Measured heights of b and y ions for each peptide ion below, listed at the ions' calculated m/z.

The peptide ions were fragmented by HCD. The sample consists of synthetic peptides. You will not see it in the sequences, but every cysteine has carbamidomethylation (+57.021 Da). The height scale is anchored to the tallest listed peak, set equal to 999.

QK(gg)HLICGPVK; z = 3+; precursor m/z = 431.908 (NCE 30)
{560.29, 999} y(5);
{147.11, 480} y(1);
{673.37, 460} y(6);
{400.26, 310} y(4);
{462.26, 200} y(8)++;
{786.45, 190} y(7);
{923.51, 130} y(8);
{343.23, 100} y(3);
{508.26, 90} b(3);
{476.25, 70} b(7)++;
{246.18, 60} y(2);
{280.65, 50} y(5)++;
{583.33, 50} y(9)++;
{621.35, 50} b(4);
{337.19, 30} y(6)++;
{371.20, 30} b(2);
{951.48, 30} b(7)

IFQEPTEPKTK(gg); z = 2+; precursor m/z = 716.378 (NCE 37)
{587.35, 999} y(4);
{914.49, 480} y(7);
{362.20, 290} y(2);
{261.16, 230} y(1);
{389.22, 130} b(3);
{490.30, 110} y(3);
{716.39, 80} y(5);
{817.44, 70} y(6);
{1043.54, 50} y(8);
{457.75, 40} y(7)++;
{518.26, 30} b(4);
{1171.60, 10} y(9)

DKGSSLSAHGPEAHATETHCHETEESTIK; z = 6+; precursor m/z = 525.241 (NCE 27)
{448.28, 999} y(4);
{577.32, 999} y(5);
{583.78, 825} b(12)++;
{147.11, 782} y(1);
{706.36, 521} y(6);
{516.25, 434} b(16)+++;
{491.22, 391} y(12)+++;
{260.20, 348} y(2);
{617.27, 348} y(10)++;
{361.24, 304} y(3);
{475.21, 304} b(5);
{559.26, 304} b(17)+++;
{807.41, 304} y(7);
{244.13, 261} b(2);
{442.22, 261} b(9)++;
{458.88, 261} b(14)+++;
{591.60, 261} y(15)+++;
{637.28, 261} y(16)+++;
{588.30, 217} b(6);
{675.33, 217} b(7);
{470.73, 174} b(10)++;
{404.21, 130} y(7)++;
{685.80, 130} y(11)++;
{687.82, 130} b(14)++;
{691.97, 130} b(20)+++;
{723.34, 130} b(15)++;
{736.33, 130} y(12)++;
{746.37, 130} b(8);
{755.33, 130} y(20)+++;
{800.85, 130} y(13)++;
{801.02, 130} y(21)+++;
{703.98, 87} y(18)+++;
{814.36, 87} b(23)+++;
{886.89, 87} y(15)++

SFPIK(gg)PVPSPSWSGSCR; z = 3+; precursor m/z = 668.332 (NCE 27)
{468.70, 999} y(8)++;
{884.94, 929} y(15)++;
{566.24, 559} y(5);
{936.40, 549} y(8);
{560.75, 490} y(10)++;
{1120.48, 440} y(10);
{1316.61, 360} y(12);
{779.88, 350} y(13)++;
{479.20, 330} y(4);
{752.31, 330} y(6);
{839.35, 320} y(7);
{235.11, 220} b(2);
{1023.43, 150} y(9);
{658.81, 120} y(12)++;
{883.50, 120} b(7);
{687.38, 100} b(5);
{376.66, 80} y(6)++;
{332.16, 60} b(3);
{1067.59, 60} b(9);
{422.18, 50} y(3);
{512.22, 40} y(9)++;
{175.12, 30} y(1);
{836.42, 30} y(14)++;
{1219.55, 30} y(11);
{445.24, 20} b(4);
{610.28, 20} y(11)++;
{1251.67, 20} b(11);
{335.15, 10} y(2)

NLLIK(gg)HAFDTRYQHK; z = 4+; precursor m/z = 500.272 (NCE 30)
{416.72, 999} y(6)++;
{590.98, 799} y(13)+++;
{651.82, 390} y(10)++;
{553.29, 280} y(12)+++;
{772.89, 260} y(11)++;
{228.13, 220} b(2);
{147.11, 200} y(1);
{583.29, 170} y(9)++;
{515.60, 120} y(11)+++;
{572.31, 120} b(13)+++;
{628.68, 110} y(14)+++;
{829.43, 100} y(12)++;
{341.22, 80} b(3);
{547.77, 60} y(8)++;
{575.29, 60} y(4);
{617.99, 60} b(14)+++;
{284.17, 50} y(2);
{885.97, 40} y(13)++;
{434.88, 30} y(10)+++;
{474.24, 30} y(7)++;
{832.44, 20} y(6)

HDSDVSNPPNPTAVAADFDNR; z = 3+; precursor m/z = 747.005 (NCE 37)
{289.16, 999} y(2);
{755.30, 819} b(7);
{808.36, 579} y(7);
{551.26, 470} y(4);
{253.09, 440} b(2);
{455.15, 430} b(4);
{907.43, 420} y(8);
{1176.56, 380} y(11);
{978.46, 300} y(9);
{554.22, 280} b(5);
{175.12, 180} y(1);
{1063.44, 180} b(10);
{666.28, 170} y(5);
{1079.51, 160} y(10);
{641.25, 140} b(6);
{742.86, 140} y(14)++;
{1290.61, 110} y(12);
{1387.66, 110} y(13);
{852.35, 60} b(8)

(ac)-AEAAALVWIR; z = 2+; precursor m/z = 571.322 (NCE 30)
{314.13, 999} b(3);
{757.47, 909} y(6);
{385.17, 789} b(4);
{573.35, 709} y(4);
{456.21, 669} b(5);
{828.51, 629} y(7);
{686.43, 609} y(5);
{474.28, 589} y(3);
{243.10, 569} b(2);
{569.29, 280} b(6);
{899.55, 260} y(8);
{288.20, 170} y(2);
{175.12, 160} y(1);
{668.36, 120} b(7);
{854.44, 30} b(8);
{379.24, 10} y(6)++;
{1028.59, 10} y(9)

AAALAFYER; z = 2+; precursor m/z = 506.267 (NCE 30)
{685.33, 999} y(5);
{214.12, 619} b(3);
{614.29, 529} y(4);
{143.08, 430} b(2);
{798.41, 290} y(6);
{869.45, 280} y(7);
{467.22, 170} y(3);
{327.20, 140} b(4);
{175.12, 130} y(1);
{304.16, 40} y(2);
{398.24, 40} b(5);
{940.49, 30} y(8);
{399.71, 20} y(6)++;
{343.17, 10} y(5)++

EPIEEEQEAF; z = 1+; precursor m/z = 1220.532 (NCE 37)
{340.19, 999} b(3);
{469.23, 869} b(4);
{227.10, 391} b(2);
{598.27, 337} b(5);
{166.09, 315} y(1);
{237.12, 152} y(2);
{727.31, 141} b(6);
{855.37, 65} b(7)

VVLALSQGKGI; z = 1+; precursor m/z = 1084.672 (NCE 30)
{383.27, 999} b(4);
{589.33, 779} y(6);
{312.23, 509} b(3);
{953.58, 420} b(10);
{496.35, 400} b(5);
{773.45, 320} y(8);
{702.41, 290} y(7);
{199.14, 250} b(2);
{374.24, 240} y(4);
{886.54, 230} y(9);
{502.30, 220} y(5);
{711.44, 200} b(7);
{896.56, 150} b(9)